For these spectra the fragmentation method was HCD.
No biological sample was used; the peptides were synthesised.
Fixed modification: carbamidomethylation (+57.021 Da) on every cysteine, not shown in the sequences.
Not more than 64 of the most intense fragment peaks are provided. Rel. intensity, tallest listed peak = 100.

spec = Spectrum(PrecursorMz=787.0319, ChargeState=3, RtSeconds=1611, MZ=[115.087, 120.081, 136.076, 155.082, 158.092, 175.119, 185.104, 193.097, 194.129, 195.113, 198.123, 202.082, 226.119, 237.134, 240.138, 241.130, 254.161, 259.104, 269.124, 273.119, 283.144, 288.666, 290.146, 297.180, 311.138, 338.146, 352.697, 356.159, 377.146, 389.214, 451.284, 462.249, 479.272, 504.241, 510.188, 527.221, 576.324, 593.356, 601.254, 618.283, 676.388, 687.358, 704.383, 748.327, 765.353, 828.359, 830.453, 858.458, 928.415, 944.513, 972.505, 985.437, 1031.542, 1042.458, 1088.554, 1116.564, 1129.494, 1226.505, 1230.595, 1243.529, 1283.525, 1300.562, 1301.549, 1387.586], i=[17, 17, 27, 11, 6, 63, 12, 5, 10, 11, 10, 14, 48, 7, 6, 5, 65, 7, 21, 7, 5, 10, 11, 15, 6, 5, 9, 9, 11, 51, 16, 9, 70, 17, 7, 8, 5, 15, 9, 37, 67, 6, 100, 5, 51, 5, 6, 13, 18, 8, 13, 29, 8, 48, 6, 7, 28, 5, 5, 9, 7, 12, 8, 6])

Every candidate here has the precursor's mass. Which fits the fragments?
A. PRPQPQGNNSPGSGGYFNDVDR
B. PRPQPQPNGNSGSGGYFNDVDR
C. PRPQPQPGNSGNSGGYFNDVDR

C; PRPQPQPGNSGNSGGYFNDVDR.

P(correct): 0.99
Peak identities:
y1: 175.119
y2: 290.146
y3: 389.214
y3^2: 195.113
y4: 504.241
y5: 618.283
y6: 765.353
y7: 928.415
y8: 985.437
y9: 1042.458
y10: 1129.494
y11: 1243.529
y12: 1300.562
y13: 1387.586
y16^2: 828.359
b2: 254.161
b4: 479.272
b4^2: 240.138
b5: 576.324
b5^2: 288.666
b6: 704.383
b6^2: 352.697
b8: 858.458
b9: 972.505
b11: 1116.564
b12: 1230.595
y1-NH3: 158.092
y2-NH3: 273.119
y5-NH3: 601.254
y6-NH3: 748.327
y11-NH3: 1226.505
y12-NH3: 1283.525
b2-NH3: 237.134
b4-NH3: 462.249
b6-NH3: 687.358
a6: 676.388
a11: 1088.554
int. PG: 155.082
int. PQ-CO: 198.123
int. NS: 202.082
int. PQ: 226.119
int. GNS: 259.104
int. PGN: 269.124
int. YF-CO: 283.144
int. YF: 311.138
int. PGNS: 356.159
int. FND: 377.146
int. PGNSGN: 527.221
immonium F: 120.081
immonium Y: 136.076